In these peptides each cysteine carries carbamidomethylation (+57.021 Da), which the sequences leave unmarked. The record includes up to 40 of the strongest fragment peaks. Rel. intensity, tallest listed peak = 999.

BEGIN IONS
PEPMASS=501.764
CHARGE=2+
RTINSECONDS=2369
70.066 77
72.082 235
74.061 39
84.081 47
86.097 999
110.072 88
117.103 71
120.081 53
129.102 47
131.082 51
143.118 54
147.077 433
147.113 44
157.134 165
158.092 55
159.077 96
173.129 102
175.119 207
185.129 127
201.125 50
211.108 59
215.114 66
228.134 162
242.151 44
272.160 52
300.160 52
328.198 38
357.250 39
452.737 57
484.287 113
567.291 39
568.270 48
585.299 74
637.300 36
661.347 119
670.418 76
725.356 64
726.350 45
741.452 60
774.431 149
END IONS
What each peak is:
- immonium L/I, 86.097
- a2, 131.082
- y2, 147.077
- int AL-CO, 157.134
- b2, 159.077
- int SI-CO, 173.129
- int AL, 185.129
- int SI, 201.125
- y3-H2O, 242.151
- b3, 272.160
- b6-H2O, 567.291
- b6-NH3, 568.270
- b6, 585.299
- b8-H2O, 725.356
- b8-NH3, 726.350
Best hit: SALQNAASIAG
Certainty: likely, 75%
Other candidates: something unlisted (unlikely, 25%)

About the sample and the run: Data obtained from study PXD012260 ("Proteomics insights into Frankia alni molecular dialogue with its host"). The biological source of the sample is Frankia alni ACN14a. Recorded for this sample: strain: ACN14a. Enzymatic digestion was performed using trypsin. Acquired on Q Exactive.